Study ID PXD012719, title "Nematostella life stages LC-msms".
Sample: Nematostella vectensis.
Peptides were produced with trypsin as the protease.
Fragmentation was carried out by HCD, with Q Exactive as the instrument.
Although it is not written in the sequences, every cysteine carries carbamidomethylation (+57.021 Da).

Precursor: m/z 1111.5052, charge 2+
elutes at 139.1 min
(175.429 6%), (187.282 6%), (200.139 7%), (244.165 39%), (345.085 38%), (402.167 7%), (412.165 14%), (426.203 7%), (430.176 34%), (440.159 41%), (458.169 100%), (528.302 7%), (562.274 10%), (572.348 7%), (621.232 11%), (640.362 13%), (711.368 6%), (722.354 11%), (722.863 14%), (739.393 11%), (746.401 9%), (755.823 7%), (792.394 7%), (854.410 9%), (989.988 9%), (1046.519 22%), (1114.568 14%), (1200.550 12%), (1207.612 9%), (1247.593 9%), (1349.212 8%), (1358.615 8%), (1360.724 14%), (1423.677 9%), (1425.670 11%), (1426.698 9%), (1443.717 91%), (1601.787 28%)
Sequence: CN[Ammonia-loss]SLYGTPTMFIDMLNHPK
Chance of being right: 40%
Alternatives: something unlisted (confidence 60%)
Labelled peaks: 244.17 [y2], 739.39 [y6], 854.41 [y7], 1114.57 [y9], 1443.72 [y12], 722.35 [y12++], 1601.79 [y14], 345.09 [b3], 458.17 [b4], 621.23 [b5], 1426.70 [y12-NH3], 792.39 [y14-H2O++], 440.16 [b4-H2O], 430.18 [a4]